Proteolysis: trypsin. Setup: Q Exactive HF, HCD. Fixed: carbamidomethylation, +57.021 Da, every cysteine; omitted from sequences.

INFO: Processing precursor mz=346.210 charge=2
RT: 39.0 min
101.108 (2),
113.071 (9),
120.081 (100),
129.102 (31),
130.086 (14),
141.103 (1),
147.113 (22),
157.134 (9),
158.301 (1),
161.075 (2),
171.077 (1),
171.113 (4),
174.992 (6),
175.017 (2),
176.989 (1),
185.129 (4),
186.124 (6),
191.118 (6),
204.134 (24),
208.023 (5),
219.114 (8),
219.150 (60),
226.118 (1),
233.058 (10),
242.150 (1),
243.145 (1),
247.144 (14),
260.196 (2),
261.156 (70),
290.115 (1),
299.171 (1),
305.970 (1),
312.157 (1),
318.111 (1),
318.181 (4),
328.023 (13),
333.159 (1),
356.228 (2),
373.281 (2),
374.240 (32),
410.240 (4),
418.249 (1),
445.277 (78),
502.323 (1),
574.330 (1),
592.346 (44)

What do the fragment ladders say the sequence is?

Precursor neutral mass is 690.405 Da (m/z 346.210, charge state 2+).

y ions: C-terminus first, starting mass water plus a proton (19.018):
y1 147.113: +128.095 = K
y2 204.134: +57.021 = G
y3 261.156: +57.022 = G
y4 374.240: +113.084 = L/I
y5 445.277: +71.037 = A
y6 592.346: +147.069 = F
What remains between the final y ion and the whole peptide (MH+)? 99.07 = V

b ions, from the N-terminus, starting at a proton (1.007):
b2 247.144: +246.137 = a gap that fits F + V (order open)
b3 318.181: +71.037 = A

Peptide: VFALGGK | calculated mass: 690.406 Da. The steps do not tell L from I, so the letters chosen there are not shown by the ladders.

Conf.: confident, 99%
Ion assignments: 147.11: y1; 204.13: y2; 261.16: y3; 374.24: y4; 445.28: y5; 592.35: y6; 247.14: b2; 318.18: b3; 129.10: y1-H2O; 130.09: y1-NH3; 186.12: y2-H2O; 243.15: y3-H2O; 356.23: y4-H2O; 219.15: a2; 157.13: AL-CO internal; 171.11: LG internal; 185.13: AL internal; 191.12: FA-CO internal; 219.11: FA internal; 242.15: ALG internal; 299.17: ALGG internal; 101.11: imm K; 120.08: imm F